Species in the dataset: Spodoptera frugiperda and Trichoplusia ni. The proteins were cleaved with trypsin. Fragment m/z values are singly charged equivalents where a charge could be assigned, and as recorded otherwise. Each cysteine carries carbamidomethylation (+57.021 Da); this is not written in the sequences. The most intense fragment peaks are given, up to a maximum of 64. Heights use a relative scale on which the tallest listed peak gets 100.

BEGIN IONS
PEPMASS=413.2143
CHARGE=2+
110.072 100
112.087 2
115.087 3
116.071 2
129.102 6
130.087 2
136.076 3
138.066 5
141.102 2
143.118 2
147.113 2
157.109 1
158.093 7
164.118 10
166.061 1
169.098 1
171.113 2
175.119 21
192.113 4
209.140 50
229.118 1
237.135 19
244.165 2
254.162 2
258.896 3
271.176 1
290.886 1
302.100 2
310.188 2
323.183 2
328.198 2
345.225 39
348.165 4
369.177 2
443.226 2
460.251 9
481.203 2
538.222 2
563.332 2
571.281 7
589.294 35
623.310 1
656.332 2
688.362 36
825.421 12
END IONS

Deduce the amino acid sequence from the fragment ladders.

With m/z 413.2143 and charge 2+, the precursor has a neutral mass of 824.414 Da.

The y-ion series, read from the C-terminus, with a start of 19.018 (water plus a proton):
y1 175.119: +156.101 = R
y3 345.225: +170.106 = possibly A + V, or G + L/I (order not shown)
y4 460.251: +115.026 = D
y5 589.294: +129.043 = E
y6 688.362: +99.068 = V
The gap from the last y ion to the whole peptide (MH+) is 137.06, which corresponds to H

In the b series, reading runs from the N-terminus and begins at a proton (1.007):
b2 237.135: +236.128 = possibly H + V (order not shown)
b4 481.203: +244.068 = possibly D + E (order not shown)
b5 538.222: +57.019 = G
From the last b ion up to MH+ less water: 269.19 = possibly L/I + R (order not shown)

b 538.222 plus y 175.119 differs from the neutral mass plus two protons by 113.09 = L/I

The match is the peptide HVEDGLR. Its calculated mass is 824.414 Da. These steps cannot tell L from I.

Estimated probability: 99%
Interpreted peaks: 110.072: immonium H | 112.087: immonium R-NH3 | 143.118: internal-GL-CO | 157.109: y1-H2O | 158.093: y1-NH3 | 171.113: internal-GL | 175.119: y1 | 209.140: a2 | 229.118: internal-VE | 237.135: b2 | 271.176: y2-NH3 | 302.100: internal-EDG | 328.198: y3-NH3 | 345.225: y3 | 348.165: b3-H2O | 443.226: y4-NH3 | 460.251: y4 | 481.203: b4 | 538.222: b5 | 571.281: y5-H2O | 589.294: y5 | 688.362: y6 | 825.421: precursor